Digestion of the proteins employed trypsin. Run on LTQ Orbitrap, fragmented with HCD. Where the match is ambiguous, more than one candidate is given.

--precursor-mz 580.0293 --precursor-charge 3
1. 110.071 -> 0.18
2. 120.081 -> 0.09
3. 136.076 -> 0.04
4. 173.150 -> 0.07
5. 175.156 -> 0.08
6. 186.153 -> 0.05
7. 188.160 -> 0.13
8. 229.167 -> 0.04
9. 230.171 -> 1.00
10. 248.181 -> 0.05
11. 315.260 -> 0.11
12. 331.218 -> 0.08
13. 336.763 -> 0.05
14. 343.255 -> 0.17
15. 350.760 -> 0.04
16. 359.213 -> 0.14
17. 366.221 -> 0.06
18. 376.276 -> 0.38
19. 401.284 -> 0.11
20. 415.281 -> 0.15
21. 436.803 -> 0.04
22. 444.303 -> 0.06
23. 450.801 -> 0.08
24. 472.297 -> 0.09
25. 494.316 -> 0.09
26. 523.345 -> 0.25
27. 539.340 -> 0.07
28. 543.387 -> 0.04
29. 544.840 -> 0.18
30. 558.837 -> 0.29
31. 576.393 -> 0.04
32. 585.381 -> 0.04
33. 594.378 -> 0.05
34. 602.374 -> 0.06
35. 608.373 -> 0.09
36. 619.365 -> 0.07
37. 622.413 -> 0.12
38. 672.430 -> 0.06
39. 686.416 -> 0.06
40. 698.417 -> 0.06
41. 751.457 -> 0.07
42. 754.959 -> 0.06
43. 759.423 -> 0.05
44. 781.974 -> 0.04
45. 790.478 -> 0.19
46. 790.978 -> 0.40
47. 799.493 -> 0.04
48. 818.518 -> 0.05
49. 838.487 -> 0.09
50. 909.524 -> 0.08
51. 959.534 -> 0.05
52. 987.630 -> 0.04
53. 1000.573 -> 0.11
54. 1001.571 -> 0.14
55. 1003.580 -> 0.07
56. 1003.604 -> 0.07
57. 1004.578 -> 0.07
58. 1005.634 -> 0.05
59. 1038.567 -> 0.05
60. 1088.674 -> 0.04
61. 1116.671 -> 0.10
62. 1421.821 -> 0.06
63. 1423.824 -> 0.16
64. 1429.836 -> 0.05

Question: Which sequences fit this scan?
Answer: (+229.16)-LK(+229.16)EASEVFK(+229.16)
Match probability: 99%

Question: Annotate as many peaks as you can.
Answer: [(120.081, "imm F"), (230.171, "cleaved tag"), (315.260, "a1"), (343.255, "b1"), (350.760, "b2^2"), (376.276, "y1"), (415.281, "b3^2"), (450.801, "b4^2"), (494.316, "b5^2"), (523.345, "y2"), (558.837, "b6^2"), (608.373, "b7^2"), (622.413, "y3"), (698.417, "y8^2"), (751.457, "y4"), (838.487, "y5"), (909.524, "y6"), (987.630, "b5"), (1038.567, "y7"), (1088.674, "a6"), (1116.671, "b6")]

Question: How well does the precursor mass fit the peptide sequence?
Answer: The deviation from the calculated m/z of 580.0288 is +0.9 ppm.

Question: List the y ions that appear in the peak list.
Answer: y1, y2, y3, y4, y5, y6, y7 and y8.

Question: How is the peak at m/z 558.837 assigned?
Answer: Assignment for m/z 558.837: b6^2, i.e. the first 6 residues (LKEASE), charge 2+.

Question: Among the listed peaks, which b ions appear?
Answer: b1, b2, b3, b4, b5, b6 and b7.